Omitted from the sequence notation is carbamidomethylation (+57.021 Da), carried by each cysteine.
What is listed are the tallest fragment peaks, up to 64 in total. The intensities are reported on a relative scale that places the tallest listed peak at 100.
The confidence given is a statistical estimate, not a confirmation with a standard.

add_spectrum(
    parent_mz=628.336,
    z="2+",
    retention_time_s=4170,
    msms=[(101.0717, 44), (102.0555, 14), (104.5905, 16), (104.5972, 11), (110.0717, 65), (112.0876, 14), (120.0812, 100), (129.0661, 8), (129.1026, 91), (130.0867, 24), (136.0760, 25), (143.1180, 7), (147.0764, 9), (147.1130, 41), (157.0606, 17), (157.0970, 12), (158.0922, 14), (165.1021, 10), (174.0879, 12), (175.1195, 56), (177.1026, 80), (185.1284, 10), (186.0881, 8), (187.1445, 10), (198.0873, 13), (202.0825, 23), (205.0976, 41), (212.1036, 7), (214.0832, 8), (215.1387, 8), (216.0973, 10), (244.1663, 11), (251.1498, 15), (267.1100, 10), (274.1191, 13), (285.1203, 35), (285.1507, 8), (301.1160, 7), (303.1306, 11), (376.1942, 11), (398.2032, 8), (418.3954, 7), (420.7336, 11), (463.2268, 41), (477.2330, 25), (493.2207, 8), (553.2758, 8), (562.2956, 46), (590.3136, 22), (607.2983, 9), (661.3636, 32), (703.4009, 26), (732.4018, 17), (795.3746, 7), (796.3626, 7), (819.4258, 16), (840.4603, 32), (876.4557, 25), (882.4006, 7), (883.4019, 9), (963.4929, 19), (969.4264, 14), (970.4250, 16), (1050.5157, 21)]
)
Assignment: NSTIHLLSGGEK
ID confidence: confident, 99%
PTMs: none
Calculated monoisotopic mass: 1254.6568 Da
Matched intensity: 34%
Cleavages seen: 7 of 11
Protein's organism: Bordetella bronchiseptica
Precursor neutral mass: 1254.657 Da
Order taken from the database: N1-S2, S8-E11
Explained peaks: 102.06 Imm-E | 110.07 Imm-H | 129.10 y1-H2O | 130.09 y1-NH3 | 147.11 y1 | 174.09 a2 | 202.08 b2 | 285.12 b3-H2O | 303.13 b3 | 398.20 b4-H2O | 420.73 y8^2 | 477.23 y5 | 553.28 b5 | 590.31 y6 | 703.40 y7 | 840.46 y8 | 963.49 b10-NH3

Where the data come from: This sample is of Bordetella bronchiseptica origin. Sample details: material: cells; medium: Stainer-Scholte medium. Digestion enzyme: trypsin. Acquisition instrument: Q Exactive.